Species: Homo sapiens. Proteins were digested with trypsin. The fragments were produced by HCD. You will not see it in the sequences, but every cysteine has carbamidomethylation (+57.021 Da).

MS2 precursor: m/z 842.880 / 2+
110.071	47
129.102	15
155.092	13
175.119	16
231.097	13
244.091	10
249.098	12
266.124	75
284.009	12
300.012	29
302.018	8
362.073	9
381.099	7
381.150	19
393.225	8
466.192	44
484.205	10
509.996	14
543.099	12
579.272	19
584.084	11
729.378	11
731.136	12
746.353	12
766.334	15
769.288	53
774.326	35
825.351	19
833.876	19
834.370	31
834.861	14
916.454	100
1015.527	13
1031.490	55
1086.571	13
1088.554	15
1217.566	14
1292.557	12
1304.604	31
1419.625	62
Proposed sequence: HQDSWN[Deamidated]GLSHEAFR
Match confidence: almost certain
Theoretical neutral mass: 1683.7390 Da | Intensity explained: 60% | From protein: Stress-70 protein, mitochondrial (HSPA9, P38646) | Location: 26-39 | Precursor neutral mass: 1683.745 Da
Annotated peaks:
immonium H: 110.071
y1: 175.119
int QD: 244.091
b2-NH3: 249.098
b2: 266.124
b3: 381.150
y3: 393.225
y6: 746.353
b6: 769.288
precursor-H2O^2+: 833.876
precursor-NH3^2+: 834.370
y8: 916.454
y9: 1031.490
y10: 1217.566
y11: 1304.604
y12: 1419.625